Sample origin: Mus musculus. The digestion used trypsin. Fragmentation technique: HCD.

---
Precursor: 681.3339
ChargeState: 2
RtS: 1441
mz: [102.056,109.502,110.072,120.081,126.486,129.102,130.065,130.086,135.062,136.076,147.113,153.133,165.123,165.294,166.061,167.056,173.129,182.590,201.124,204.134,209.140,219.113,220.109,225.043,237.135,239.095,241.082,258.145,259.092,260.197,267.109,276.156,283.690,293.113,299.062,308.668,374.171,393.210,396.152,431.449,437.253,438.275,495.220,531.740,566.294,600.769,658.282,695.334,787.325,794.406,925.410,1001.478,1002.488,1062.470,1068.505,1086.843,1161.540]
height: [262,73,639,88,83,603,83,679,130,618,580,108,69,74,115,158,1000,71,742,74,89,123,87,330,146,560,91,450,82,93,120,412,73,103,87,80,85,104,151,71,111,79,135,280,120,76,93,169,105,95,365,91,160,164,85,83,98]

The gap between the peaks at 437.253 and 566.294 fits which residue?
Between the peaks lies a gap of 129.041, matching glutamate (E), for which the residue mass is 129.043.

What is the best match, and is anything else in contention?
{"SIVHEEVYEEK": "confident"}

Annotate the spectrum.
y(1)+ +K = 147.113, y(2)+ +E = 276.156, y(7)+ = 925.410, y(8)+ +H = 1062.470, y(8)++ = 531.740, y(9)+ +V = 1161.540, b(2)+ +SI = 201.124, b(4)+ +VH = 437.253, b(5)+ +E = 566.294, b(6)+ +E = 695.334, b(7)+ +V = 794.406, y(1)-H2O+ = 129.102, y(1)-NH3+ = 130.086, y(2)-H2O+ = 258.145, b(9)-H2O+ = 1068.505, a(2)+ = 173.129, internal VH-CO = 209.140, internal VH = 237.135, internal EE-H2O = 241.082, internal EE = 259.092, internal HE = 267.109, internal YE = 293.113, internal HEE = 396.152, internal VHEE = 495.220, immonium E = 102.056, immonium H = 110.072, immonium Y = 136.076